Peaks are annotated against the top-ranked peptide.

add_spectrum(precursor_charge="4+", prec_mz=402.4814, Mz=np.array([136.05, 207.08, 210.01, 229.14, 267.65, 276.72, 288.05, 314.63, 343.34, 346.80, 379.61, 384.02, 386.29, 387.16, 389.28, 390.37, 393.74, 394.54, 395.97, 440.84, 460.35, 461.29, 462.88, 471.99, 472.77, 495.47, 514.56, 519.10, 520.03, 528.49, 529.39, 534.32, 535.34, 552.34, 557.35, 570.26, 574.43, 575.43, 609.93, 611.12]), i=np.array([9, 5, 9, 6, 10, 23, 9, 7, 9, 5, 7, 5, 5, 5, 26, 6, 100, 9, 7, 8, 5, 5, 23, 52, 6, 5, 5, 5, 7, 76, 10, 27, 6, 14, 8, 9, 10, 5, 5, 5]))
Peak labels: 136.05 immonium Y, 276.72 y4^2+, 288.05 y2, 384.02 y6^2+, 386.29 b3, 389.28 y3, 390.37 y3 iso1, 462.88 b8-H2O^2+, 471.99 b8^2+, 528.49 b9^2+, 534.32 y4-H2O, 552.34 y4, 609.93 b10^2+
Putative IDs: {"KEQKVEVTIYTLR": 0.99}
Mods: none
Chemical formula: C72H123N19O22
Mass error: -7.8 ppm
Intensity explained: 50%
Bond coverage: 6 of 12
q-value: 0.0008
Protein match: Sigma 54 modulation/S30EA ribosomal protein C-terminal domain-containing protein (CHLRE_05g237450v5, A0A2K3DSW0)
Position in protein: 124-136
Observed mass: 1605.896 Da

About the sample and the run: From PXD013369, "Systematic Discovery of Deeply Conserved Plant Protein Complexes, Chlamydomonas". Taxonomy: Chlamydomonas reinhardtii. Conditions of this sample: run type: fraction series; strain: UTEX 2337 (cell wall-less); material: whole cells; extract: nuclear extract (CelLytic PN kit); method: size exclusion fractionation (BioSep-SEC-s4000), Orbitrap Fusion; fraction: 34. Cleavage enzyme: trypsin. Fragment tolerance: 0.5 m/z.